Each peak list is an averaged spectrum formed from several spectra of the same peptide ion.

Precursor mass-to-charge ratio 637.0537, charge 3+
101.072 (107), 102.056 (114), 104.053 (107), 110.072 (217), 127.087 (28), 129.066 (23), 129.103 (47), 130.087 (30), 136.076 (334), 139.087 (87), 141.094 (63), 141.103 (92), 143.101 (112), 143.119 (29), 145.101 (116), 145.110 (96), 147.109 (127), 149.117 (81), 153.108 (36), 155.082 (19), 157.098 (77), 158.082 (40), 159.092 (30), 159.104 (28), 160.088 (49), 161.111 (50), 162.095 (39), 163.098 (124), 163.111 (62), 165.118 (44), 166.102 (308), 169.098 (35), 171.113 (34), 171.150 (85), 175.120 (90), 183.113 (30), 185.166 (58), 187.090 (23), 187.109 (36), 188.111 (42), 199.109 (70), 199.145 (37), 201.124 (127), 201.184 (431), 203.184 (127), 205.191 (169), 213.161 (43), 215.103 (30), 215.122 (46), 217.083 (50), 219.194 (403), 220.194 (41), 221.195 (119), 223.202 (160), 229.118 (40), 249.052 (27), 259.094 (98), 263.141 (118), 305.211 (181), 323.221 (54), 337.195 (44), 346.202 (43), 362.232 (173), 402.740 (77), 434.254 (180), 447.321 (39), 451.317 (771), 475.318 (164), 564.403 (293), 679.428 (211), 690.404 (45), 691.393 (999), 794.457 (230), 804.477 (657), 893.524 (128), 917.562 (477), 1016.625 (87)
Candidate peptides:
1. [+304.2054]-GITDILVVDN[+0.9840]LK[+304.2054], probability 99%
Modified residues: an iTRAQ 8-plex tag on the N-terminus, deamidation on N10 and an iTRAQ 8-plex tag on K12
Chemical formula: C72[13C]14H149N19[15N]2O26
Bond coverage: 10 of 11
Protein: ADP-L-glycero-D-manno-heptose-6-epimerase (hldD, P67910)
Location: 23-34
Taxon: Escherichia coli
Order not shown by the fragments: T3-D4
Matched peaks: b4 at 691.393, y1 at 451.317, b5 at 804.477, b6 at 917.562, y2 at 564.403, y4 at 794.457, y3 at 679.428, whole tag at 305.211, b1 at 362.232, b2 at 475.318, y5 at 893.524, int DI-CO at 201.124, b7 at 1016.625, int VV-CO at 171.150, int LV-CO at 185.166, int TD at 217.083, int LV at 213.161, int DI at 229.118, a2 at 447.321, int VV at 199.145, int VD-CO at 187.109, int VD at 215.103

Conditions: The sample comes from Escherichia coli. The data were collected using HCD fragmentation.